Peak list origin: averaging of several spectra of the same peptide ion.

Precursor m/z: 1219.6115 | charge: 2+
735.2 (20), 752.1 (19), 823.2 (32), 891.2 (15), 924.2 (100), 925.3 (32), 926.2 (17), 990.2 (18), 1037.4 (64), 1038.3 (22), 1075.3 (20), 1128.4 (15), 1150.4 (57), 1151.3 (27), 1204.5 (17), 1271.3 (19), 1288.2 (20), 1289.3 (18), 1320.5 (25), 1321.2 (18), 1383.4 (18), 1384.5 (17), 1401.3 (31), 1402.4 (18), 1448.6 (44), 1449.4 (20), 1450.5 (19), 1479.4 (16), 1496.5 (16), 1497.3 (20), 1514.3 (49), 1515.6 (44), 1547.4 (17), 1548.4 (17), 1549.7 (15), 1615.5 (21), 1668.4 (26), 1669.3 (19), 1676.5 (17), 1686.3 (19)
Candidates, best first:
- DANDTGSTEVQVALLTAQINHLQ [probable, 90%]
Monoisotopic mass: 2437.2085 Da | Bonds covered: 8 of 22 | Protein: Small ribosomal subunit protein uS15 (rpsO, P0ADZ4) | Position in protein: 18-40 | Protein's organism: Escherichia coli
Peak assignments:
735.2 20 y6-NH3
752.1 19 y6
823.2 32 y7
891.2 15 b9
924.2 100 y8
925.3 32 y8 iso1
926.2 17 unknown
990.2 18 b10
1037.4 64 y9
1038.3 22 y9 iso1
1075.3 20 unknown
1128.4 15 unknown
1150.4 57 y10
1151.3 27 y10 iso1
1204.5 17 y11-NH3
1271.3 19 b13-NH3
1288.2 20 b13
1289.3 18 b13 iso1
1320.5 25 y12
1321.2 18 unknown
1383.4 18 b14-H2O
1384.5 17 b14-H2O iso1
1401.3 31 b14
1402.4 18 b14 iso1
1448.6 44 y13
1449.4 20 y13 iso1
1450.5 19 unknown
1479.4 16 unknown
1496.5 16 b15-H2O
1497.3 20 unknown
1514.3 49 unknown
1515.6 44 unknown
1547.4 17 unknown
1548.4 17 unknown
1549.7 15 unknown
1615.5 21 b16
1668.4 26 unknown
1669.3 19 unknown
1676.5 17 unknown
1686.3 19 unknown

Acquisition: This one is from Escherichia coli. The technique used to fragment the peptides was CID. MS2 resolution: low (0.5 m/z tolerance).